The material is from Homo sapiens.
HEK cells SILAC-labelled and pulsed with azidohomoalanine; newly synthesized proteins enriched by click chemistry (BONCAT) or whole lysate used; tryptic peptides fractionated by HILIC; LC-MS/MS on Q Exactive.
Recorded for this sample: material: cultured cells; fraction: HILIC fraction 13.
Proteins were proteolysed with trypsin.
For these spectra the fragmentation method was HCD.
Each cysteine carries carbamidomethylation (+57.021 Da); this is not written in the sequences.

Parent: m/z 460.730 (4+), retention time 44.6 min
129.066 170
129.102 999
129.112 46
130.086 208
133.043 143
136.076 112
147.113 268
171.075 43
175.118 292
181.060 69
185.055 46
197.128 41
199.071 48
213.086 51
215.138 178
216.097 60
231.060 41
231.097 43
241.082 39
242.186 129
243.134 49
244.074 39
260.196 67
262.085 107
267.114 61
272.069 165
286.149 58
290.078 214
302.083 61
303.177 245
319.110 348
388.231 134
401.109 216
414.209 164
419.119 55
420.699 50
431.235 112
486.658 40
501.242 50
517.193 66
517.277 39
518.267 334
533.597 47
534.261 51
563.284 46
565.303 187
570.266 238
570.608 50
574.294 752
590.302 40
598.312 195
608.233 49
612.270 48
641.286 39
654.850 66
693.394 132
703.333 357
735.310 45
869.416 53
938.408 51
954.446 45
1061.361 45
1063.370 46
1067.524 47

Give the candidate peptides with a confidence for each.
IECEIKINHEGEVNR
Estimated confidence: 0.99

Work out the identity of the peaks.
{"Imm-C(cam)": 133.04, "y1": 175.12, "a2": 215.14, "b2": 243.13, "y3": 388.23, "y7(2+)": 420.70, "y4": 517.28, "y9(2+)": 534.26, "y5": 574.29, "y10(2+)": 598.31, "y11(2+)": 654.85, "y6": 703.33, "y8": 954.45, "y9": 1067.52}

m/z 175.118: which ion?
The peak at m/z 175.118 is assigned to y1, which represents the last residue (R), charge 1+.

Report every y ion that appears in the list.
y1, y3, y4, y5, y6, y7, y8, y9, y10 and y11.

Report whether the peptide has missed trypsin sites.
After K6; 1 in total.

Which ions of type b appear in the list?
b2.